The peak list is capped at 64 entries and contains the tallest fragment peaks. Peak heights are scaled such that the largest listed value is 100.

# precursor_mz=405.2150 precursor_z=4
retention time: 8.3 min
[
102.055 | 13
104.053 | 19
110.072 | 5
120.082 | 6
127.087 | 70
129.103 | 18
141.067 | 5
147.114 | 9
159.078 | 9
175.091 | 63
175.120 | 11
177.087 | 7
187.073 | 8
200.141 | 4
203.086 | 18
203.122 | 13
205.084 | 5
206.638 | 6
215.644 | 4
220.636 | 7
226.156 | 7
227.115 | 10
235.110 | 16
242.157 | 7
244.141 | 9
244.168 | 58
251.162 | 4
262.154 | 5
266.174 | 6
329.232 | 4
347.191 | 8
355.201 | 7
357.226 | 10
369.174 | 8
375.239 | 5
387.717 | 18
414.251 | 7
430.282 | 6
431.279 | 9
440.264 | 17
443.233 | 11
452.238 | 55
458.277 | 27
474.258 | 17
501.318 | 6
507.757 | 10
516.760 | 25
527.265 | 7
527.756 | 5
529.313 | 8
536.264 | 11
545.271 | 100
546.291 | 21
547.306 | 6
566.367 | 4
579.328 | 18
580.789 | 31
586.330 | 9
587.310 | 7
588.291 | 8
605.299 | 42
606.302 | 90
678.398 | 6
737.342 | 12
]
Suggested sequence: SRLTAGEENERLSR
Confidence: 0.99
Mods: none
Formula: C64H112N24O25
Theoretical neutral mass: 1616.8230 Da
Cleavages seen: 11 of 13
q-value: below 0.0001
Measured neutral mass: 1616.831 Da
Annotation:
immonium E	102.06
y1	175.12
b4-H2O²⁺	220.64
b2-NH3	227.12
b2	244.14
y2	262.15
y4²⁺	266.17
a3	329.23
b3	357.23
y3	375.24
y6²⁺	387.72
a4	430.28
b4-H2O	440.26
y7-H2O²⁺	443.23
y7²⁺	452.24
b4	458.28
a5	501.32
y8-H2O²⁺	507.76
y8²⁺	516.76
b5	529.31
y9-H2O²⁺	536.26
y9²⁺	545.27
y10²⁺	580.79
b6	586.33

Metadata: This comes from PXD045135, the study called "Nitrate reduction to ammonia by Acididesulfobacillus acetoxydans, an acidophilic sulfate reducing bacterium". Sample organism: Acididesulfobacillus acetoxydans. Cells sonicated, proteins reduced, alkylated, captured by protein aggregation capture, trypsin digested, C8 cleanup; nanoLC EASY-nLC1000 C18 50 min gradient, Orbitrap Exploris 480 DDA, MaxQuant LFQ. Sample details: strain: DSM 29876; material: cells; medium: anoxic basal medium with glycerol and yeast extract; time: mid-exponential phase; treatment: sulfate as electron acceptor (20 mM sulfate). The proteins underwent trypsin digestion. Acquisition: HCD on Orbitrap Exploris 480.